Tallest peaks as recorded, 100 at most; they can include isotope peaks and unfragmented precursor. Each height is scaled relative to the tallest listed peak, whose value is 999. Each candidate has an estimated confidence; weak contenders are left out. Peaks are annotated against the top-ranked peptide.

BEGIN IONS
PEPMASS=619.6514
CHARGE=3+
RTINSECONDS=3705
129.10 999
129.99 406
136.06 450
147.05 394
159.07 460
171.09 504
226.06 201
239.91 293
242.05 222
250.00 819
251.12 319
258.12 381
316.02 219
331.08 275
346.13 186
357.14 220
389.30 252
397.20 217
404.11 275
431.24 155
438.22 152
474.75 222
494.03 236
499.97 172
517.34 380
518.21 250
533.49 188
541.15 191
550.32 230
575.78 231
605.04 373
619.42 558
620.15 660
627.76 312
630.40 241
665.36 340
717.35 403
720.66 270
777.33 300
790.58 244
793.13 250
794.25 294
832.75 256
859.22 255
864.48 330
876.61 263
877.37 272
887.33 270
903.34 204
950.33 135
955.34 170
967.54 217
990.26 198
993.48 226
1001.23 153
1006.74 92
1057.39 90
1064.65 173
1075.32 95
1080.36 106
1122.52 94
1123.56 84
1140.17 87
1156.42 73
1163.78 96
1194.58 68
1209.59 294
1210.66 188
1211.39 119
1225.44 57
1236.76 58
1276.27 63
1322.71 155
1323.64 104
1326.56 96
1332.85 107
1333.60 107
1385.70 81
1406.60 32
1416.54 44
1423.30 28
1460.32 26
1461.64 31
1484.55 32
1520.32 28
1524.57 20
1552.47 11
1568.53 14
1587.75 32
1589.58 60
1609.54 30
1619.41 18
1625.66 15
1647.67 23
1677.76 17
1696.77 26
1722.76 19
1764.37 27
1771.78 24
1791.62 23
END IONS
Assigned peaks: y1-H2O = 129.10, immonium Y = 136.06, y1 = 147.05, a2 = 250.00, y6++ = 389.30, y3 = 404.11, y4 = 517.34, b9++ = 541.15, y10++ or b10-H2O++ = 605.04, y5 = 630.40, y6 = 777.33, y13++ = 790.58, y7 = 864.48, y8 = 993.48, b9 = 1080.36, y9 = 1122.52, y9 isotope = 1123.56, y10 = 1209.59, y10 isotope = 1210.66, y11 = 1322.71, y11 isotope = 1323.64
Peptide: NYEQLSEESFILTRK (very strong)
Mods: none | Formula: C82H129N21O28 | Calculated monoisotopic mass: 1855.9316 Da | Share of listed intensity explained: 33%

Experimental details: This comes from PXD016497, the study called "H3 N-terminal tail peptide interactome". Species: Xenopus laevis. The sample: material: egg extract; extract: biotinylated H3.3 N-terminal tail peptide pull-down, streptavidin beads. Digest: trypsin. Spectra were recorded on Orbitrap Fusion using HCD fragmentation. Fragments were measured at unit resolution, so match them within 0.5 m/z.